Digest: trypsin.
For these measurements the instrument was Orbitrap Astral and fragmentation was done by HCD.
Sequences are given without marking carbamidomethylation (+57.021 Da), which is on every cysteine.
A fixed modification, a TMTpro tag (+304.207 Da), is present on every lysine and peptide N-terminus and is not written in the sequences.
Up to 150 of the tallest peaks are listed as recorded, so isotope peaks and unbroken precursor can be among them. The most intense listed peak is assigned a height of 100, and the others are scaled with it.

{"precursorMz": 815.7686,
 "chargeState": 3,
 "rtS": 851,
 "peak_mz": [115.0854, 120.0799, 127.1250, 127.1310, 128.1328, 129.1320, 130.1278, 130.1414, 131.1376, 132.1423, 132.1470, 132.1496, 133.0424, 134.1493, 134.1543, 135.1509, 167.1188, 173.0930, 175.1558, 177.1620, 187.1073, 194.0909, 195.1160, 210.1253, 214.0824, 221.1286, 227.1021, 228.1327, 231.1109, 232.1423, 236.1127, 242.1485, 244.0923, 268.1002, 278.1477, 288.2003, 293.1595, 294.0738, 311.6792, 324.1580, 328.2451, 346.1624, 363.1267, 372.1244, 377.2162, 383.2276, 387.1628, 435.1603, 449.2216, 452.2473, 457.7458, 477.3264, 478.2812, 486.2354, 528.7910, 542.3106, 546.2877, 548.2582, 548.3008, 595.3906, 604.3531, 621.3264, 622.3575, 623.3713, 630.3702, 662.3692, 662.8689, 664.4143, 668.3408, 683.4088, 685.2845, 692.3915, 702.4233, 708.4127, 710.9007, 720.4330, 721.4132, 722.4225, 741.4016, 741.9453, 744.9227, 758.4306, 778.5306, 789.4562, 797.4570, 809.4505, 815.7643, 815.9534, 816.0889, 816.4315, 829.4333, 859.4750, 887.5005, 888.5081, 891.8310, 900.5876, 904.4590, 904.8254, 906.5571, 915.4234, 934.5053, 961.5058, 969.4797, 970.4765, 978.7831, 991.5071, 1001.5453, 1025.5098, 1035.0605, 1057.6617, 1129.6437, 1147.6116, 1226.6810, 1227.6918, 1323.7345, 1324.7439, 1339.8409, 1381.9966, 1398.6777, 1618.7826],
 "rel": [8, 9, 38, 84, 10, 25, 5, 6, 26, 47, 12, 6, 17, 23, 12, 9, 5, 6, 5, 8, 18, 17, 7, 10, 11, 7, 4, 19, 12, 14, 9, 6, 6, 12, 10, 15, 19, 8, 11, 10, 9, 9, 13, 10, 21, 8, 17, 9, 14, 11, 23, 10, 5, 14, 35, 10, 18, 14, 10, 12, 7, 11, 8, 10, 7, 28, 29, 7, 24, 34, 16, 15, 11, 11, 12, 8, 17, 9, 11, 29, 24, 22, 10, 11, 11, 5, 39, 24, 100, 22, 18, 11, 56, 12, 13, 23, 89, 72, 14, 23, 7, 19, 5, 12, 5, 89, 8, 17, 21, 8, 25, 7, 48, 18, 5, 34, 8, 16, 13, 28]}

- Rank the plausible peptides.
  M(ox)GLVSCGPPPELPLAQVFGR
Probability correct: 99%
Not ruled out: n/a

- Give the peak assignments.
  F immonium	120.0799
reporter	127.1250
reporter	127.1310
reporter	128.1328
reporter	129.1320
reporter	130.1278
reporter	130.1414
reporter	131.1376
reporter	132.1423
reporter	132.1470
reporter	132.1496
C(cam) immonium	133.0424
reporter	134.1493
reporter	134.1543
reporter	135.1509
y2	232.1423
b1	452.2473
y4	478.2812
b3-H2O	604.3531
b3	622.3575
y12++	662.3692
y12++ iso1	662.8689
y13++	710.9007
b4	721.4132
b4 iso1	722.4225
p+++	815.7643
y8	887.5005
y8 iso1	888.5081
b7-CH4SO	961.5058
b7	1025.5098
y10	1129.6437
y11	1226.6810
y11 iso1	1227.6918
y12	1323.7345

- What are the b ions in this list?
  b1, b3, b4 and b7.

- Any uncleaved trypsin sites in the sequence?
  Zero missed sites.

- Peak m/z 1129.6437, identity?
  m/z 1129.6437 is due to y10, that is, the last 10 residues (ELPLAQVFGR), charge 1+.

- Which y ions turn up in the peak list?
  y2, y4, y8, y10, y11, y12 and y13.